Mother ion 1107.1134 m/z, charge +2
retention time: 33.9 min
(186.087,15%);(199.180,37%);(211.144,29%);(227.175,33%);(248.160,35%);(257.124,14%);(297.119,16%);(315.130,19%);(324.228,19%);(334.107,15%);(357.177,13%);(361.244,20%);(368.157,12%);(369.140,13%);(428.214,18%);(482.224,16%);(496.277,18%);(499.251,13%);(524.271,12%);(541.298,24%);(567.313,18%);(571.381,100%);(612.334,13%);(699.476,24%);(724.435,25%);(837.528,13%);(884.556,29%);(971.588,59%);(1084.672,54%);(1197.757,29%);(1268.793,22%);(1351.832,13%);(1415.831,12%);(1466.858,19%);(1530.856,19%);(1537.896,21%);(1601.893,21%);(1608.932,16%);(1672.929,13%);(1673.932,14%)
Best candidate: LLENAAADM(ox)AIISGQKPLITK, 0.99
Bonds covered: 14 of 20
Protein match: Large ribosomal subunit protein uL5 (rplE, B6EPT7)
Location: 49-69
Taxon: Aliivibrio salmonicida
Stretches of unproven order: E3-A5, G14-Q15, P17-L18, T20-K21
Assigned peaks: 571.381 y5 | 971.588 y9 | 1084.672 y10 | 199.180 a2 | 248.160 y2 | 227.175 b2 | 1197.757 y11 | 211.144 internal-PL | 884.556 y8 | 699.476 y6 | 541.298 b5 | 1268.793 y12 | 1601.893 y15 | 1537.896 y15-CH4SO | 361.244 y3 | 1466.858 y14-CH4SO | 324.228 internal-PLI | 1530.856 y14 | 315.130 internal-ENA | 428.214 internal-LENA | 1608.932 y16-CH4SO | 297.119 internal-ENA-H2O | 334.107 internal-ADM(ox) | 186.087 internal-NA | 257.124 internal-NAA | 1673.932 y16 iso1 | 357.177 internal-LEN | 612.334 b6 | 1351.832 y13-CH4SO | 1672.929 y16 | 1415.831 y13 | 524.271 b5-NH3

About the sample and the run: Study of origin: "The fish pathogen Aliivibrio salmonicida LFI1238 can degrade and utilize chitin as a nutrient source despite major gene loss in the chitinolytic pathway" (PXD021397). Organism(s): Aliivibrio salmonicida LFI1238. Sample details: strain: LFI1238; medium: minimal medium with 1% beta-chitin as sole carbon source; time: mid-exponential phase. The protease used was trypsin. The fragmentation method was HCD, and the measurements were made on Q Exactive.